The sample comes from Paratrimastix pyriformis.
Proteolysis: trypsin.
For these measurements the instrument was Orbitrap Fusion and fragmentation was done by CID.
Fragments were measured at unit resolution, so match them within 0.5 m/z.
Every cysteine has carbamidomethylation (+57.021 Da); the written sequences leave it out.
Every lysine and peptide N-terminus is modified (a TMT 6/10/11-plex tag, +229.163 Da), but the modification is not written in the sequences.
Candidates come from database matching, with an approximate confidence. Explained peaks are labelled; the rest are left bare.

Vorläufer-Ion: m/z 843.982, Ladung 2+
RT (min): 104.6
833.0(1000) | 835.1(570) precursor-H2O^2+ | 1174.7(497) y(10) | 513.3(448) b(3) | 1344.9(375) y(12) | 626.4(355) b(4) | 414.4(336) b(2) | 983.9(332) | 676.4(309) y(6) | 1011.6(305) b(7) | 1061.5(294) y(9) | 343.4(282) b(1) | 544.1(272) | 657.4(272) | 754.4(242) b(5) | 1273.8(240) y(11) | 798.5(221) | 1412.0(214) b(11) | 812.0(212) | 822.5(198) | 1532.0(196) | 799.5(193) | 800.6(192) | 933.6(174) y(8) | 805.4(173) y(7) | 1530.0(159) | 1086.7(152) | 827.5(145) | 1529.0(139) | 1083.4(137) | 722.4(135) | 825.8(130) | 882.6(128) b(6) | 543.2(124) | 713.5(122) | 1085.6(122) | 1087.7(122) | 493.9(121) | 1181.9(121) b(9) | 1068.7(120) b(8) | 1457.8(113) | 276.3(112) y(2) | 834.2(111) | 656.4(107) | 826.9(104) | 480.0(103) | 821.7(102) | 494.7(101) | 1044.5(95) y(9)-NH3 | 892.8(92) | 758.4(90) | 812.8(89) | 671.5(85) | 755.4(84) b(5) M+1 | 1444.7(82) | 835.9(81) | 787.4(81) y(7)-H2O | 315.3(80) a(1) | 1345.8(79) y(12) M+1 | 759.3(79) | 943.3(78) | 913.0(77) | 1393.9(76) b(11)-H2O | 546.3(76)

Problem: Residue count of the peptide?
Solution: Residue count: 13.

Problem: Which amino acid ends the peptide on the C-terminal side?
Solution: R, that is, arginine.

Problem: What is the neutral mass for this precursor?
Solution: 1685.949 Da, calculated as (m/z − 1.00728) × 2.

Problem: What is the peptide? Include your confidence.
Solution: LAVLQQEGLTETR
Probability correct: 99%
Other contenders: nothing close

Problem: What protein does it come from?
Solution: Radial spoke head protein 9 homolog (PAPYR_6266, A0ABQ8UFW8), residues 232 to 244.